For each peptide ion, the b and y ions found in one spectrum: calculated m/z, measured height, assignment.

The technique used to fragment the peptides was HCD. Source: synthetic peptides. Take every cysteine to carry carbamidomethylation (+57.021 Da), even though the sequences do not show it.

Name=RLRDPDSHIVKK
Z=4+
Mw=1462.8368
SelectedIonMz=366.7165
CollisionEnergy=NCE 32
mass	INTENSITY	ion
147.113	21	y1
213.650	10	b3++
244.184	2	y4++
270.192	5	b2
271.164	87	b4++
275.208	24	y2
312.713	3	y5++
319.690	4	b5++
326.502	4	b8+++
356.229	4	y6++
374.276	16	y3
377.204	100	b6++
420.720	32	b7++
426.294	3	b3
462.269	2	y8++
487.360	10	y4
489.249	66	b8++
541.320	8	b4
545.791	10	b9++
595.325	2	b10++
753.400	3	b6
840.432	3	b7
//

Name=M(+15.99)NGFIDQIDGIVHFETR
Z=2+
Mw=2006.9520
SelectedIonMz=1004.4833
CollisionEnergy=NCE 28
mass	INTENSITY	ion
175.119	13	y1
262.086	28	b2
276.167	28	y2
319.107	18	b3
405.209	23	y3
466.175	39	b4
552.278	37	y4
579.260	17	b5
689.337	70	y5
694.286	15	b6
715.357	3	y12++
771.899	9	y13++
788.405	56	y6
822.345	9	b7
845.433	4	y14++
873.944	24	y15++
901.489	9	y7
935.429	10	b8
958.510	100	y8
1050.456	17	b9
1073.537	64	y9
1186.621	33	y10
1220.562	3	b11
1314.680	37	y11
1319.630	8	b12
1429.707	56	y12
1456.689	4	b13
1542.791	21	y13
//

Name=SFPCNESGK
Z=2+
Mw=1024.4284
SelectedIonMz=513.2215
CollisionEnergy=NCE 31
mass	INTENSITY	ion
147.113	6	y1
204.134	3	y2
235.108	9	b2
291.166	1	y3
396.171	100	y7++
469.705	1	y8++
534.252	5	y5
694.282	11	y6
791.335	65	y7
//